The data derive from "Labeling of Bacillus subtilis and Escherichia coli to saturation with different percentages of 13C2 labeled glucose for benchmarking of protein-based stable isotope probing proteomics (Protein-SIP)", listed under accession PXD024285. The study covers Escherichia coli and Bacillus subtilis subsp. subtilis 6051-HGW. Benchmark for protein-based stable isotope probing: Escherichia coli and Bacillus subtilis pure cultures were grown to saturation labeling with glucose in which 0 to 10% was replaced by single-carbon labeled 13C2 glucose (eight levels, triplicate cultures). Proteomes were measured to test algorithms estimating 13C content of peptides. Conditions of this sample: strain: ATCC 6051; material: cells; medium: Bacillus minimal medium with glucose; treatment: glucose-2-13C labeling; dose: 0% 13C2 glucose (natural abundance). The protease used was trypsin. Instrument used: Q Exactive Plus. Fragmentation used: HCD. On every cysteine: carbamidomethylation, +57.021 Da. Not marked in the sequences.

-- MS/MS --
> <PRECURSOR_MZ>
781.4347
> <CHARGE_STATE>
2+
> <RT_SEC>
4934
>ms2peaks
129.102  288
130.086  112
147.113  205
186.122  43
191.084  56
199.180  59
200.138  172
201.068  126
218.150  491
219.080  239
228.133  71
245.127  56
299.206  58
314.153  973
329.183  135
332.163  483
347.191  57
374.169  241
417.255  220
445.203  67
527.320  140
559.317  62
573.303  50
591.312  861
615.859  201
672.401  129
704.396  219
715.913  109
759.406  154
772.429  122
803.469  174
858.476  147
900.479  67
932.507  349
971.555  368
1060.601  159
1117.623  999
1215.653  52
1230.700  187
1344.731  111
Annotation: {"y1": 147.113, "y2": 218.150, "y3": 347.191, "y5": 591.312, "y6": 704.396, "y7": 803.469, "y8": 932.507, "y9": 1060.601, "y10": 1117.623, "y10(2+)": 559.317, "y11": 1230.700, "y11(2+)": 615.859, "y12(2+)": 672.401, "y13(2+)": 715.913, "b2": 219.080, "b3": 332.163, "b7": 759.406, "b8": 858.476, "b9": 971.555, "b12": 1344.731, "y1-18": 129.102, "y1-17": 130.086, "y2-18": 200.138, "y3-18": 329.183, "y5-18": 573.303, "b2-18": 201.068, "b3-18": 314.153, "a2": 191.084, "precursor-18(2+)": 772.429, "int(GK)": 186.122, "int(PF)": 245.127, "int(IGK)": 299.206, "int(PFE)": 374.169}
Suggested sequence: MSLIGKEVLPFEAK
Match probability: 0.99
Monoisotopic mass: 1560.8586 Da
Intensity explained: 92%
Bond coverage: 12 of 13
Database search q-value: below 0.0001
Precursor neutral mass: 1560.855 Da